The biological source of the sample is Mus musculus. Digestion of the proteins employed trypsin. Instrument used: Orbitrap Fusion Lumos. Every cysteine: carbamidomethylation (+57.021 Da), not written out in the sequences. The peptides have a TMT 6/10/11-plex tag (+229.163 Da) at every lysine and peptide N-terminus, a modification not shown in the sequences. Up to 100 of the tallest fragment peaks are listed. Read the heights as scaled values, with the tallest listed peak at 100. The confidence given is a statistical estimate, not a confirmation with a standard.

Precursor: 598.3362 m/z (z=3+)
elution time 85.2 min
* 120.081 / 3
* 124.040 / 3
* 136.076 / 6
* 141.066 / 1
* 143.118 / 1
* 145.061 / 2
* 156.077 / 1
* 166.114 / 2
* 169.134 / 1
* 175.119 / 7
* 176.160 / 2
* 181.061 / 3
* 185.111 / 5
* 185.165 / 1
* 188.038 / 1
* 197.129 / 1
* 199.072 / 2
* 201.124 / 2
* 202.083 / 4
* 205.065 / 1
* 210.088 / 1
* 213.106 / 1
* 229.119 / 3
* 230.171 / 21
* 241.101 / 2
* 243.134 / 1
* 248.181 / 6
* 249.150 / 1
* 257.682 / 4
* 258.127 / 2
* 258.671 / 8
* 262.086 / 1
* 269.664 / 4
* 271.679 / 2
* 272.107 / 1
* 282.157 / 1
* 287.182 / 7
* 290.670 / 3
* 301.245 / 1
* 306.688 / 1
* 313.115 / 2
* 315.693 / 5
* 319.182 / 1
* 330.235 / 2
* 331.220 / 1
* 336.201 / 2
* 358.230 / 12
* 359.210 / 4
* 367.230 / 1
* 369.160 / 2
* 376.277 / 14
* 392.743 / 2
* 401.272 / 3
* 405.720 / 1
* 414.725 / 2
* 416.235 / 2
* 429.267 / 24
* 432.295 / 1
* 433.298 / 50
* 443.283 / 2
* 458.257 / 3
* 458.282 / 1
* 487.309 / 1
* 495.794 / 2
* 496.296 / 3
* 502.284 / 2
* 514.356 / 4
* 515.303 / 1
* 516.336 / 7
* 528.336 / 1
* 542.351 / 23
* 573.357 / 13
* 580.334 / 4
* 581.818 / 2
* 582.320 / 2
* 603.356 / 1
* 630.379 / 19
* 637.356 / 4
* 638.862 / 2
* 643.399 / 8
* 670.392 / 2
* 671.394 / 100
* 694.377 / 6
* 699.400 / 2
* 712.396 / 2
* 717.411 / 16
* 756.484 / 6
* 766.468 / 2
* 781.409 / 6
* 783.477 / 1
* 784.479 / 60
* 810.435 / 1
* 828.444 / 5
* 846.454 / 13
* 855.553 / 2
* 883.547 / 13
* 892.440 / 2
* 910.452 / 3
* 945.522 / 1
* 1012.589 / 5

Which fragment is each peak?
y1 = 376.277, y2 = 433.298, y3 = 580.334, y3^2 = 290.670, y4 = 637.356, y4^2 = 319.182, y5 = 694.377, y6 = 781.409, y7 = 910.452, b1 = 358.230, b2 = 429.267, b3 = 542.351, b4 = 671.394, b5 = 784.479, b6 = 883.547, b7 = 1012.589, y3-CH4SO = 516.336, y3-CH4SO^2 = 258.671, y3-NH3^2 = 282.157, y4-CH4SO = 573.357, y4-CH4SO^2 = 287.182, y5-CH4SO = 630.379, y6-CH4SO = 717.411, y7-CH4SO = 846.454, y7-H2O = 892.440, y8-CH4SO = 945.522, b5-H2O = 766.468, a1 = 330.235, a2 = 401.272, a3 = 514.356, a4 = 643.399, a5 = 756.484, a6 = 855.553, SG internal = 145.061, VE-CO internal = 201.124, SGG internal = 202.083, GM[Oxidation] internal = 205.065, VE internal = 229.119, IE internal = 243.134, GGM[Oxidation] internal = 262.086, cleaved tag = 230.171

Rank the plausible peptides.
QAIELVESGGM[Oxidation]GK
Probability: 99%
Other possibilities: none in contention